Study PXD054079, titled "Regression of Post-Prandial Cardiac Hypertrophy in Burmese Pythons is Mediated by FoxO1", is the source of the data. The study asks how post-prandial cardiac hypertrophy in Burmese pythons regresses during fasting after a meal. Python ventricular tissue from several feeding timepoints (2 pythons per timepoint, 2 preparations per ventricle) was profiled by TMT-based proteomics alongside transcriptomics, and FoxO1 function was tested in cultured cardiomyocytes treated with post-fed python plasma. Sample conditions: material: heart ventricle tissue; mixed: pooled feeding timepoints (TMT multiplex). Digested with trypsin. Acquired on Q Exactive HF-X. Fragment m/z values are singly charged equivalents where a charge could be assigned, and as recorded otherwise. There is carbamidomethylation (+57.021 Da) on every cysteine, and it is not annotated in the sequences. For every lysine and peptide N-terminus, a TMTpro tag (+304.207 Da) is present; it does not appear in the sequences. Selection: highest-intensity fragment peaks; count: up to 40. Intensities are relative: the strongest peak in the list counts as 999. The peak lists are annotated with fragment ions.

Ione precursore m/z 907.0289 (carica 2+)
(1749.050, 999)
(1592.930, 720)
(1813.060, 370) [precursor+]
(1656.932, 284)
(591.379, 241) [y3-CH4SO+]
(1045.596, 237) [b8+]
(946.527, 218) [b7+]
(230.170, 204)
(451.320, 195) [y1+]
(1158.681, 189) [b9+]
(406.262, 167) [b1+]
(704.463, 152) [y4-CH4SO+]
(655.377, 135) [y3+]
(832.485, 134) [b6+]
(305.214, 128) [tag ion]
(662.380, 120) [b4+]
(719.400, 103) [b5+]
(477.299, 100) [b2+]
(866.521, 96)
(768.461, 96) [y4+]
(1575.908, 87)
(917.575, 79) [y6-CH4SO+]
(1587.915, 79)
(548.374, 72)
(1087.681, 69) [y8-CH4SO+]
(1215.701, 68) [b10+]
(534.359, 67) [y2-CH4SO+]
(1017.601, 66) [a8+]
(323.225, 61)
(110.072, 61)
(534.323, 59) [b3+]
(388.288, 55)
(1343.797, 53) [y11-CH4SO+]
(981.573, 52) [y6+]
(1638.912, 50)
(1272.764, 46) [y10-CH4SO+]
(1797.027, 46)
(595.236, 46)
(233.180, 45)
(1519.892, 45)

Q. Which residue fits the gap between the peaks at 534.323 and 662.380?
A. The peaks are 128.057 apart, matching glutamine (Q) with residue mass 128.059.

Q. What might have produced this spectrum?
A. TAGQGLNVLGM[Oxidation]K, probability 0.99